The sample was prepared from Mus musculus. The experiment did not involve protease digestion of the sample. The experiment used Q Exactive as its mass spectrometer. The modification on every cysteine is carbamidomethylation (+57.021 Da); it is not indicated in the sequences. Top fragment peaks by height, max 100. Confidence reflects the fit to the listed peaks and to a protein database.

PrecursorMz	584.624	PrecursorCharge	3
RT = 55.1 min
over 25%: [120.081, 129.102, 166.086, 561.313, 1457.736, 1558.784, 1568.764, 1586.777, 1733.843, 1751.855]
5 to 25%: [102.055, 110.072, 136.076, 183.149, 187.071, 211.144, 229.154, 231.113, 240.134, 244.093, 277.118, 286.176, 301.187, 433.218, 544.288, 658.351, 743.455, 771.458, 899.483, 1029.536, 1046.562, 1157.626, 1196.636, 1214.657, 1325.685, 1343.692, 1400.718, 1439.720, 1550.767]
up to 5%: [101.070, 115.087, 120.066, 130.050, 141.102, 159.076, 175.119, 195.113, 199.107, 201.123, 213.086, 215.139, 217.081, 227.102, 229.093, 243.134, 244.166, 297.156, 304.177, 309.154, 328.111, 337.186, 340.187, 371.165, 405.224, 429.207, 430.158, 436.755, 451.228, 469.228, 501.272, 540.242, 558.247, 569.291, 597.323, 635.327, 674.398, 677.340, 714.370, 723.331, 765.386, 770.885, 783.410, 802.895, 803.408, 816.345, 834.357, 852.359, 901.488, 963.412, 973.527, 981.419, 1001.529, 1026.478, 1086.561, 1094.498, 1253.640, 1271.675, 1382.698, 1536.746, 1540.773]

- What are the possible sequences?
  RFEKPLEEKGEGGEF - firm, 99%

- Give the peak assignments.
  y1 +F = 166.086 | y7 = 723.331 | y9 +EE = 981.419 | y10 +L = 1094.498 | b2 +RF = 304.177 | b3 +E = 433.218 | b4 +K = 561.313 | b8 = 1029.536 | b9 +K = 1157.626 | b10 +G = 1214.657 | b11 +E = 1343.692 | b12 +G = 1400.718 | b13 +G = 1457.736 | b14 +E = 1586.777 | y2-H2O = 277.118 | y8-H2O = 834.357 | y9-H2O = 963.412 | b4-NH3 = 544.288 | b10-H2O = 1196.636 | b11-H2O = 1325.685 | b12-H2O = 1382.698 | b13-H2O = 1439.720 | b14-H2O = 1568.764 | a3 = 405.224 | a14 = 1558.784 | precursor = 1751.855 | internal GE-CO = 159.076 | internal PL-CO = 183.149 | internal GE = 187.071 | internal PL = 211.144 | internal LE-CO = 215.139 | internal LE = 243.134 | internal GEG = 244.093 | internal PLE = 340.187 | internal PLEE = 469.228 | internal PLEEK = 597.323 | imm. E = 102.055 | imm. F = 120.081

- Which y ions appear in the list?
  y1, y7, y9 and y10.